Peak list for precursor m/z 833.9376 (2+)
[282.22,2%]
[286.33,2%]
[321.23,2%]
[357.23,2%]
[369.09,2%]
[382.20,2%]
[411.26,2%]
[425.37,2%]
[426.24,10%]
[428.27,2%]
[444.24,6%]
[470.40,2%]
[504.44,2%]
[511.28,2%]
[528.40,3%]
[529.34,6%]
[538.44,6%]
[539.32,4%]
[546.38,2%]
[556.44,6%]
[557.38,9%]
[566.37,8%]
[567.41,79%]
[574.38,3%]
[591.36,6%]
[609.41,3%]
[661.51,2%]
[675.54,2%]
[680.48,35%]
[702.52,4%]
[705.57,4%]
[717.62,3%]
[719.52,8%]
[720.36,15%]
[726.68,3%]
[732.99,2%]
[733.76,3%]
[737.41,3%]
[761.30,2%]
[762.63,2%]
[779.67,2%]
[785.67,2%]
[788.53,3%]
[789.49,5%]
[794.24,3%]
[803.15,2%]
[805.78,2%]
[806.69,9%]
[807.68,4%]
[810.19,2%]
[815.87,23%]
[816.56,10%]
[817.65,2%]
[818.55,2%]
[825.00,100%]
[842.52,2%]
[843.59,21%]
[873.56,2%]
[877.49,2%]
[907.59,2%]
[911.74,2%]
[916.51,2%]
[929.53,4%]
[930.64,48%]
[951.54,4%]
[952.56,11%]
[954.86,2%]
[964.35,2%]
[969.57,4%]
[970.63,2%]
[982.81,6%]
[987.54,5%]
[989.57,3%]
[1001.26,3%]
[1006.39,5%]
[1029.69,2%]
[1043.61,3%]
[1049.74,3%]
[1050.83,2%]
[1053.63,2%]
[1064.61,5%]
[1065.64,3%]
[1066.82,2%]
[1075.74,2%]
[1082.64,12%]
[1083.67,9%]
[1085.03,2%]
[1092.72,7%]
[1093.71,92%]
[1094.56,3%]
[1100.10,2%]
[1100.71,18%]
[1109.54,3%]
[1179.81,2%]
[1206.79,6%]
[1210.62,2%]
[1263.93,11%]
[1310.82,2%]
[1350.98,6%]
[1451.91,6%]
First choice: QSTSGIYSYLPLATR[+10.0083]
How sure: 99%
Formula: C68[13C]6H117N15[15N]4O24 | Calculated mass: 1665.8602 Da | Precursor error: +0.3 ppm | Stretches of unproven order: Q1-S2, T14-R15
What each peak is:
286.33  y2+
470.40  y4+
567.41  y5+
680.48  y6+
843.59  y7+
930.64  y8+
1093.71  y9+
1206.79  y10+
1263.93  y11+
1350.98  y12+
1451.91  y13+
574.38  b6+
737.41  b7+
987.54  b9+
1100.71  b10+
1310.82  b12+
444.24  b5-NH3+
556.44  b6-H2O+
557.38  b6-NH3+
719.52  b7-H2O+
720.36  b7-NH3+
969.57  b9-H2O+
1082.64  b10-H2O+
546.38  a6+
825.00  parent-H2O++
1083.67  b10-H2O+ M+1
1094.56  y9+ M+1

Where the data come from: Taxonomy: Staphylococcus aureus subsp. aureus str. Newman. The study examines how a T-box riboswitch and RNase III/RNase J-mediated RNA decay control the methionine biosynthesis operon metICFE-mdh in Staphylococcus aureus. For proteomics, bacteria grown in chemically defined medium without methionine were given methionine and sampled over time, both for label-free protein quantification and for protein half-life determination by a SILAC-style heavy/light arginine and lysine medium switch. The proteins underwent trypsin digestion. Frag. method: CID. Fragment masses are of low resolution, good to about 0.5 m/z.